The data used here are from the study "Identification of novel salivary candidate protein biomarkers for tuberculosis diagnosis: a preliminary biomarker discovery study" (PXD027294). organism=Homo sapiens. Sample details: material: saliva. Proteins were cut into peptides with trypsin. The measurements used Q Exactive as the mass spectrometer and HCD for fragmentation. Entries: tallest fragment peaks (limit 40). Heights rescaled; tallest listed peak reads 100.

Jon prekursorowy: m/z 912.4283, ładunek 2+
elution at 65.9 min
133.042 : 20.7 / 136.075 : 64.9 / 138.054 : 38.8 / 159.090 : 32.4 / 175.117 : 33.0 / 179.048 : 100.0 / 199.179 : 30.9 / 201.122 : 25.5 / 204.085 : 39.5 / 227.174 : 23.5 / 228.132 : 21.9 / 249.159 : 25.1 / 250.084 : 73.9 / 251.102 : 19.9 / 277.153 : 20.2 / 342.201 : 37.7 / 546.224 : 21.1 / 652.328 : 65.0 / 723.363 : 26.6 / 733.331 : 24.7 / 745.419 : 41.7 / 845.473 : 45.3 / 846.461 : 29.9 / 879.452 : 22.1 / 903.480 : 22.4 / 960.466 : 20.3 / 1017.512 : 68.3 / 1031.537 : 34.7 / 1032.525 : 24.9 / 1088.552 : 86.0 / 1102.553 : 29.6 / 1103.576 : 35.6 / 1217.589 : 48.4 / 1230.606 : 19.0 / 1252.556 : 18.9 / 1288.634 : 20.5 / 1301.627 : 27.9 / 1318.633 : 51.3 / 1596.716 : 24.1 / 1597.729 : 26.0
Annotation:
  179.05 y1 +C(+57.02)
  250.08 y2 +A
  733.33 y8
  546.22 b5-NH3
  133.04 immonium C(cam)
Proposed sequence: QAFTDVATGSLGQGLGAAC(+57.02)
Conf.: 60%